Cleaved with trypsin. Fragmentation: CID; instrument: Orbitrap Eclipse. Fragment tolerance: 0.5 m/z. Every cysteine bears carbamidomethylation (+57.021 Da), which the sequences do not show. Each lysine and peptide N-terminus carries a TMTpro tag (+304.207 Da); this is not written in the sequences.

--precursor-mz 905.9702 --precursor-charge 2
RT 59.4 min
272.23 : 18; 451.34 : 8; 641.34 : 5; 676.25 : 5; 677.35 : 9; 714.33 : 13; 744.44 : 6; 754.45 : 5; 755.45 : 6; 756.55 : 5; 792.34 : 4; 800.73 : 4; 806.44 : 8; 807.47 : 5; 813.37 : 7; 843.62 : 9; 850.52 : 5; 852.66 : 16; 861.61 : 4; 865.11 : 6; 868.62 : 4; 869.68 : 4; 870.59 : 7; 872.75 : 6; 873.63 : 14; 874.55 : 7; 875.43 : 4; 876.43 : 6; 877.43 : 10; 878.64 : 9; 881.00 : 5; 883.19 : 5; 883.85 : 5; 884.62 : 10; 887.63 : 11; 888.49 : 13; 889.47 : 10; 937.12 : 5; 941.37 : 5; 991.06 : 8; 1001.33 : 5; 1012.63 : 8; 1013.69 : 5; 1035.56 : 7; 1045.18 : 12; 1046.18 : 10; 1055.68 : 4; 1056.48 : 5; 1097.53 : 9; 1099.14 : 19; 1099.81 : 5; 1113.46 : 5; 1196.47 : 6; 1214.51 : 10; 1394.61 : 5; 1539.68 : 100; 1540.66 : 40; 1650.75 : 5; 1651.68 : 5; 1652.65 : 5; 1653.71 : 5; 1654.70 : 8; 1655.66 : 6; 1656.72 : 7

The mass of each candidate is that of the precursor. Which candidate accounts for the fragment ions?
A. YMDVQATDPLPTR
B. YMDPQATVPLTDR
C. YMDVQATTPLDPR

Which one? C, YMDVQATTPLDPR. b and y ion matches: 7 for A, 3 for B and 10 for C.

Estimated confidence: very high, 99%
Fragment annotation:
b11: 1539.68
b11+i: 1540.66
y2: 272.23
b3: 714.33
b8: 1214.51
y10: 1097.53
b6: 1012.63
y8: 870.59
b4: 813.37
b8-H2O: 1196.47
b6+i: 1013.69
b7: 1113.46
b5: 941.37